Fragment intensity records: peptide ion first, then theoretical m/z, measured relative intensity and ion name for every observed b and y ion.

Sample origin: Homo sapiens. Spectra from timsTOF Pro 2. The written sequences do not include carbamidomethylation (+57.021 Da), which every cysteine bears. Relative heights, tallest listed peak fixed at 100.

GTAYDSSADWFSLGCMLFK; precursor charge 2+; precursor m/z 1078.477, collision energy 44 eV
294.181 59 y2
407.265 73 y3
508.204 75 b5
538.306 74 y4
595.236 85 b6
698.336 62 y5
753.305 50 b8
755.358 100 y6
868.332 61 b9
868.442 86 y7
955.474 61 y8
1054.411 41 b10
1102.542 26 y9
1201.480 57 b11
1288.622 40 y10
1401.596 31 b13
1403.649 39 y11
1474.686 35 y12

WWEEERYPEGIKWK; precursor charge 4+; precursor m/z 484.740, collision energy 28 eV
333.192 77 y2
429.248 51 y7++
461.287 51 y3
574.371 73 y4
588.830 97 y9++
631.393 35 y5
717.872 75 y11++
760.435 57 y6
782.394 100 y12++
857.488 52 y7
1020.551 61 y8

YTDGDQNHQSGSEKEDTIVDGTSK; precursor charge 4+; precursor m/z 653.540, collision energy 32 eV
265.118 90 b2
507.241 100 y5
606.309 19 y6
820.441 88 y8
935.468 58 y9

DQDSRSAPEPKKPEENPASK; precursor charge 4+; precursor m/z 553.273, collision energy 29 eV
234.145 44 y2
244.093 67 b2
345.146 75 b6++
359.120 5 b3
402.235 52 y4
429.191 24 b8++
493.712 56 b9++
500.259 84 y9++
516.278 34 y5
564.306 53 y10++
612.833 100 y11++
645.320 28 y6
670.334 68 b12++
689.285 6 b6
725.880 37 y13++
760.322 42 b7
774.363 50 y7
783.381 49 b14++
871.416 58 y8
904.924 53 b16++
986.417 39 b9
999.511 37 y9

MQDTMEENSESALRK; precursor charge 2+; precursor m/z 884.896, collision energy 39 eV
375.133 100 b3
574.367 59 y5
790.442 68 y7
904.485 73 y8
1033.527 54 y9
1162.570 77 y10
1282.456 32 b11
1394.658 40 y12